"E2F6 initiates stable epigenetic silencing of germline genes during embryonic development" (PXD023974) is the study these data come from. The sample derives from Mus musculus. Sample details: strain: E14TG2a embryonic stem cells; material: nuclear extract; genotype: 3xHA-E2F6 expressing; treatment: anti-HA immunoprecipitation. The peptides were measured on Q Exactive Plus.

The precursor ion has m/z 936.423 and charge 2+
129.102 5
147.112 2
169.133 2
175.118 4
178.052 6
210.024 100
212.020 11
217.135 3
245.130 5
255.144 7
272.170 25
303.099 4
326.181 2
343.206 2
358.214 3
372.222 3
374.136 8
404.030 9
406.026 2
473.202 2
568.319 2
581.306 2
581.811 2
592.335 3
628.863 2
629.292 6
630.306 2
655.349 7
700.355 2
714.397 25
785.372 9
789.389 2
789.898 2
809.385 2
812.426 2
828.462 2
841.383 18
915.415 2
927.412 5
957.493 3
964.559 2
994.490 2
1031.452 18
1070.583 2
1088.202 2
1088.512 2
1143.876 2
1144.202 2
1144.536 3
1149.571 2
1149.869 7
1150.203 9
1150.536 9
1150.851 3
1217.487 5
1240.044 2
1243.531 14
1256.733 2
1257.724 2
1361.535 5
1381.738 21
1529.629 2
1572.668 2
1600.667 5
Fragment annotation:
- y1, 175.118
- y2, 272.170
- y3, 343.206
- y6, 568.319
- y7, 655.349
- y10, 1031.452
- y12, 1243.531
- y15++, 785.372
- b2, 303.099
- b3, 374.136
- b4, 473.202
- b7, 841.383
- b10, 1217.487
- b12, 1361.535
- b14, 1529.629
- b15, 1600.667
- y2-NH3, 255.144
- y3-NH3, 326.181
- a15, 1572.668
- p-H2O++, 927.412
Proposed peptide: [Acetyl]-MEAVRPDSC[Carbamidomethyl]ESGPAAPR, 0.99
Calculated monoisotopic mass: 1870.8302 Da | Species: Mus musculus | Precursor neutral mass: 1870.831 Da